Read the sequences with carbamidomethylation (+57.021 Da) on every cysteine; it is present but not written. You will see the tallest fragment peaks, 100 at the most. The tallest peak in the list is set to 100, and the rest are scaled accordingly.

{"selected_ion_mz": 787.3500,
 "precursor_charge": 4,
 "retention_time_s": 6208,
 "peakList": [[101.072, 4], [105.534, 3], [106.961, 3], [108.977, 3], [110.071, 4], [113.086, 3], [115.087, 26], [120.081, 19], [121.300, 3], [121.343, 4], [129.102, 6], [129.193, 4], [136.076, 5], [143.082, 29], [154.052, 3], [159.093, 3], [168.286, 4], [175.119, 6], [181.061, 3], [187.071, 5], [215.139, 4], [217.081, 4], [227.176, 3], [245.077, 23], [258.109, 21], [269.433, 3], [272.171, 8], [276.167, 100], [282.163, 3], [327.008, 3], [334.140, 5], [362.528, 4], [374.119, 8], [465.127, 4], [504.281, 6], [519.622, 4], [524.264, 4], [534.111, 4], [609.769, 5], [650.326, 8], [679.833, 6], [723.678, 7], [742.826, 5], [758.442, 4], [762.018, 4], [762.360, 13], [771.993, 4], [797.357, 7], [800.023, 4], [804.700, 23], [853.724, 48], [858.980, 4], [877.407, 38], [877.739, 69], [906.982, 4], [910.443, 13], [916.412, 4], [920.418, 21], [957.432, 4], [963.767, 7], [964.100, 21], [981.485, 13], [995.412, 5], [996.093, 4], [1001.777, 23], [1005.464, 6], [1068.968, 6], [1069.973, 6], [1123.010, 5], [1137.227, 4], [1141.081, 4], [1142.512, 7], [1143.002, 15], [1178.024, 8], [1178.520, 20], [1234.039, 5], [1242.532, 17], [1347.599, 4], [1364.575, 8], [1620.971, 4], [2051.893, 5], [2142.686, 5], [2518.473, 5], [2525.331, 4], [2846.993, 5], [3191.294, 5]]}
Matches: {"AADEEAFEDN[Deamidated]SEEYIRRDLEGSDIDTR": "likely", "AADEEAFEDNSEEYIRRDLEGSDIDTR isolated at M+1": "long shot"}
Precursor neutral mass: 3145.371 Da
Peak labels for the first candidate: 115.087 is a2+, 120.081 is Imm-F, 136.076 is Imm-Y, 143.082 is b2+, 175.119 is y1+, 258.109 is b3+, 276.167 is y2+, 374.119 is internal DEE, 504.281 is y4+, 723.678 is y18+++, 762.018 is y19+++, 877.739 is y22+++, 910.443 is y15-H2O++, 963.767 is y24+++, 964.100 is y24+++ M+1, 1142.512 is y19++

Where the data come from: This sample is of Homo sapiens origin. Experimental condition: strain: K562; material: cytoplasmic fraction; extract: total protein; method: nanoLC-MS/MS Q Exactive Plus, data-dependent. Proteolysis was carried out with trypsin. Fragmentation type: HCD.